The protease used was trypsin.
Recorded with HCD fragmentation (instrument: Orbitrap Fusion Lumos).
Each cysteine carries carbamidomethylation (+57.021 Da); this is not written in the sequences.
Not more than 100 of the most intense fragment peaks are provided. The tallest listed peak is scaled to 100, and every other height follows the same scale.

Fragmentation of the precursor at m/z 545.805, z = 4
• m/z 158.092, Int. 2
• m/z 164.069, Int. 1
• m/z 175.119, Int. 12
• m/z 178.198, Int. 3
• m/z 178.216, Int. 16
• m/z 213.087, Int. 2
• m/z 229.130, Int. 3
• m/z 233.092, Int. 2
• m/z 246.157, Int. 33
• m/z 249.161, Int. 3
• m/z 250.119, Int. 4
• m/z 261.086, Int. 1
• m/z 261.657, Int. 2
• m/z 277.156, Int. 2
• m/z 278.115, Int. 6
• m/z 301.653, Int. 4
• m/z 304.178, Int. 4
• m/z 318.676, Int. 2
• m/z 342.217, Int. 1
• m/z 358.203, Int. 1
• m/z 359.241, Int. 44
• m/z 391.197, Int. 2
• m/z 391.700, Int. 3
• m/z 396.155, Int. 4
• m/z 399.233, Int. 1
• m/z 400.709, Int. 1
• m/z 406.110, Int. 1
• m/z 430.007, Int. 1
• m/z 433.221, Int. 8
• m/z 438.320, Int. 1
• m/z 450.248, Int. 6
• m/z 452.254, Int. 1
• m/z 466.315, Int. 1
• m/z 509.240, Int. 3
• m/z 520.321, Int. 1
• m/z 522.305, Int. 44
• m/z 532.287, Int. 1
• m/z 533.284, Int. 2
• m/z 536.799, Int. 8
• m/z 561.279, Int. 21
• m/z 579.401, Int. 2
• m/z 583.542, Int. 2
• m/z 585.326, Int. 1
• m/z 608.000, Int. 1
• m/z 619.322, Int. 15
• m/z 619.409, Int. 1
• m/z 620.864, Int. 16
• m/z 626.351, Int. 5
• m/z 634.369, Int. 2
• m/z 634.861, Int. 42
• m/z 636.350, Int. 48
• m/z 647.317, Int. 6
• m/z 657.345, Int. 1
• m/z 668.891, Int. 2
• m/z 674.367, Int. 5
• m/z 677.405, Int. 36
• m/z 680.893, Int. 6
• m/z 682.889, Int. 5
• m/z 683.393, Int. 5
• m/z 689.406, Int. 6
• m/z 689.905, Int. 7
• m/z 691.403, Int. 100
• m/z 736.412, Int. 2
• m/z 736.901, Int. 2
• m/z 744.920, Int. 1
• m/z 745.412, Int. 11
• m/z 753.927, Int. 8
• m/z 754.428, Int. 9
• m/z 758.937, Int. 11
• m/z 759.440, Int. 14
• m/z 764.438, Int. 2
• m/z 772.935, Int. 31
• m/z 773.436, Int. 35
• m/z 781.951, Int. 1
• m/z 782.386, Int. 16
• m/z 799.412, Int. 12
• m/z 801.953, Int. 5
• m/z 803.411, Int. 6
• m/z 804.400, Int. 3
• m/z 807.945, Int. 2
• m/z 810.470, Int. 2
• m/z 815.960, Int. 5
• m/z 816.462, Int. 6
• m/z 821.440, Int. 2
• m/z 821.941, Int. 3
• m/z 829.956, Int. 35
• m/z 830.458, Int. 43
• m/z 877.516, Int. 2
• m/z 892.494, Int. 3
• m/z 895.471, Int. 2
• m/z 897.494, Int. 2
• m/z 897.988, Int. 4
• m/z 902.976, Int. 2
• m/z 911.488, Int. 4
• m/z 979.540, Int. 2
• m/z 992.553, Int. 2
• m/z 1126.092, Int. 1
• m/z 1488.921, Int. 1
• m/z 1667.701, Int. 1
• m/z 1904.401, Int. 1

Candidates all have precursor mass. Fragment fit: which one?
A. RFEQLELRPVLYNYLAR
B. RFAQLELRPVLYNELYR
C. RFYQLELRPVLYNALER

Which one? A, RFEQLELRPVLYNYLAR. Ion types: b and y; matched: 26 for A, 4 for B and 4 for C.

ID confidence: 0.99
Fragment matches: y1-NH3 at 158.092, y1 at 175.119, y2-NH3 at 229.130, y2 at 246.157, internal-LY-CO at 249.161, internal-YN-CO at 250.119, y4++ at 261.657, internal-LY at 277.156, internal-YN at 278.115, b2 at 304.178, y5++ at 318.676, y3-NH3 at 342.217, b8+++ at 358.203, y3 at 359.241, internal-LYN at 391.197, y6-NH3++ at 391.700, internal-ELR at 399.233, b3 at 433.221, internal-LRPV at 466.315, y4 at 522.305, a4 at 533.284, b8++ at 536.799, b4 at 561.279, b9++ at 585.326, b14+++ at 608.000, y5-NH3 at 619.322, y15+++ at 626.351, b10++ at 634.861, y5 at 636.350, b5 at 674.367, y11-NH3++ at 680.893, b11-NH3++ at 682.889, b11-NH3++ M+1 at 683.393, y11++ at 689.406, y11++ M+1 at 689.905, b11++ at 691.403, y12-H2O++ at 744.920, y12-NH3++ at 745.412, y12++ at 753.927, y12++ M+1 at 754.428, b12++ at 772.935, b12++ M+1 at 773.436, y6-NH3 at 782.386, y6 at 799.412, y13-NH3++ at 801.953, b6 at 803.411, y13++ at 810.470, b13-NH3++ at 821.440, b13-NH3++ M+1 at 821.941, b13++ at 829.956, b13++ M+1 at 830.458, y7-NH3 at 895.471, b14-NH3++ at 902.976, b14++ at 911.488